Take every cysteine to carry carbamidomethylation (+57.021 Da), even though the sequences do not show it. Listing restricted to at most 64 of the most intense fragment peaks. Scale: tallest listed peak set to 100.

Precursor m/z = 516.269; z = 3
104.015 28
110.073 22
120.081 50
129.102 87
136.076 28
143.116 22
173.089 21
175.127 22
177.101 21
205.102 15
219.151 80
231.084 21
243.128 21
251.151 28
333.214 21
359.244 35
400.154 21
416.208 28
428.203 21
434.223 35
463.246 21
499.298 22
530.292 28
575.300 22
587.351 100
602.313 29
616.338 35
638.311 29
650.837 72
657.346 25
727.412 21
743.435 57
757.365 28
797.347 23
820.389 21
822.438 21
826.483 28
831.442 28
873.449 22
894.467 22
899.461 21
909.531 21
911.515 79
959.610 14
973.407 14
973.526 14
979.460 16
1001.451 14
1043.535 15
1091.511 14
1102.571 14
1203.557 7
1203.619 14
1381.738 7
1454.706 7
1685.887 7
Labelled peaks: 110.073 = imm(H), 120.081 = imm(F), 129.102 = y1-H2O+, 219.151 = a2+, 333.214 = y3+, 602.313 = y11++, 650.837 = y12++, 826.483 = y8+, 909.531 = y9-CH4SO+, 973.526 = y9+, 1102.571 = y10+, 1203.619 = y11+, 1381.738 = y13-H2O+
ID: FVPTEM(+15.99)GVHTVSVK
Confidence in the match: 90%
Chemical formula: C69H111N17O21S
Monoisotopic mass: 1545.7861 Da
Cleavages seen: 6 of 13
Observed mass: 1545.785 Da

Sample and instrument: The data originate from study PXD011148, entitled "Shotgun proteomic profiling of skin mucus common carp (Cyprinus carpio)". The origin of the sample is Cyprinus carpio. The sample: material: skin mucus; treatment: Ichthyophthirius multifiliis exposure by cohabitation; time: 1 day post-exposure; group: exposed 1 day. Proteins were proteolysed with trypsin. The measurements were made on TripleTOF 5600.